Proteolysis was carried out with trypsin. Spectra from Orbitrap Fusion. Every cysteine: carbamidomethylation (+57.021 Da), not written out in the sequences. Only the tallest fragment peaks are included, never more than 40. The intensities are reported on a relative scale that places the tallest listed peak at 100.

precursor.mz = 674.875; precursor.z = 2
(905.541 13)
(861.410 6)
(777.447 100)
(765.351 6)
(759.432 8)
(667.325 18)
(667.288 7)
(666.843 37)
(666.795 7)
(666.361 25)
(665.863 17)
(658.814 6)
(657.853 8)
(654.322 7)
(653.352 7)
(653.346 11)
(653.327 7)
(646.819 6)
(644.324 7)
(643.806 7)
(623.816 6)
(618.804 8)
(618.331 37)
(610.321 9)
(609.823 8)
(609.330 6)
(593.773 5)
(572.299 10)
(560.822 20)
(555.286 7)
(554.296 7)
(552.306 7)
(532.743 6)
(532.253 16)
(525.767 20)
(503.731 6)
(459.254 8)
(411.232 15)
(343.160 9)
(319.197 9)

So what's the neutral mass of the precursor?
In daltons, 1347.735, from (m/z − 1.00728) × 2.

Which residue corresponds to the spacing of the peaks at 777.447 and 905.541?
Between the peaks lies a gap of 128.094, matching lysine (K), for which the residue mass is 128.095.

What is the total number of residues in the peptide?
It contains 12 residues.

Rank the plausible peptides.
IDNTKPFTITAK
Probability: 99%

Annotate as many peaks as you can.
ion	m/z
y3	319.197
y7	777.447
y8	905.541
y10^2+	560.822
y11^2+	618.331
b3	343.160
b5	572.299
y7-H2O	759.432
y10-NH3^2+	552.306
y11-H2O^2+	609.330
y11-NH3^2+	609.823
b5-H2O	554.296
p-H2O^2+	665.863
p-NH3^2+	666.361
y11-NH3^2+ isotope	610.321

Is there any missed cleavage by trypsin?
No missed sites.

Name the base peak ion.
That peak, m/z 777.447, is y7: the last 7 residues (PFTITAK), charge 1+.